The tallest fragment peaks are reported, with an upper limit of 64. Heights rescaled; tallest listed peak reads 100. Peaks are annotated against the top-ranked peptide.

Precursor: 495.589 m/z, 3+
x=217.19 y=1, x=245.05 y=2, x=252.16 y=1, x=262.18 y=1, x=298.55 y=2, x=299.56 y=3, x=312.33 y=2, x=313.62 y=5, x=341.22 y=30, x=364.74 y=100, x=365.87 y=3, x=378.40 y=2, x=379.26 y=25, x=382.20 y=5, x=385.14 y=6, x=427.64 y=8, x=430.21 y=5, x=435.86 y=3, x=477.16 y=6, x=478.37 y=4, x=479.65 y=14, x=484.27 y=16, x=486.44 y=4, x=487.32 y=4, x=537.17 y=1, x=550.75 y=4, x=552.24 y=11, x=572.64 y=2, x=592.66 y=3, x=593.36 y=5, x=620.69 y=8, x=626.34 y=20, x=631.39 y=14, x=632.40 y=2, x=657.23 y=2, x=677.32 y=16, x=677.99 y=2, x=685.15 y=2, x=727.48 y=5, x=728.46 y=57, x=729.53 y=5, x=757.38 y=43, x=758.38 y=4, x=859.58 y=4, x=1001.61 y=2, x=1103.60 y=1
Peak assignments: 385.14 y3 +TEK[+8.0142] | 484.27 y4 +V | 631.39 y5 +F | 728.46 y6 +P | 364.74 y6^2+ | 859.58 y7 +M | 430.21 y7^2+ | 1103.60 y9 +PF | 552.24 y9^2+ | 677.32 y11^2+ +LH | 382.20 b3 +MLH | 626.34 b5 +PF | 313.62 b5^2+ | 757.38 b6 +M | 379.26 b6^2+ | 427.64 b7^2+ +P | 550.75 b9^2+ +FV | 217.19 a2 | 632.40 y5 iso1 | 729.53 y6 iso1 | 758.38 b6 iso1
Best candidate: MLHPFMPFVTEK[+8.0142]
Estimated confidence: 0.99
Mods: a heavy SILAC label on K12
Molecular formula: C64[13C]6H105N13[15N]2O16S2
Explained intensity: 75%
Bond coverage: 7 of 11
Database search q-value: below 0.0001
Source protein: Valine--tRNA ligase (valS, A6QHJ8)
Protein positions: 679-690
Order not shown by the fragments: L2-H3, P4-F5, T10-K12

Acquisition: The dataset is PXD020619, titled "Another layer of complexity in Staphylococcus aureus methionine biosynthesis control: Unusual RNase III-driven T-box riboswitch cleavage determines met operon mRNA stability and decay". The sample analysed here came from Staphylococcus aureus subsp. aureus str. Newman. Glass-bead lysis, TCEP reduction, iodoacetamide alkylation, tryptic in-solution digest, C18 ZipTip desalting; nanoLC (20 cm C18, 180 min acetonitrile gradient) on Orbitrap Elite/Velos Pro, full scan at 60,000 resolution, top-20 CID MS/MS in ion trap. Experimental condition: strain: Newman; material: cells; medium: chemically defined medium without methionine; treatment: methionine addition after methionine deprivation; dose: 10 mM methionine. The protein sample was treated with trypsin for digestion. Expect fragment mass errors of up to 0.5 m/z.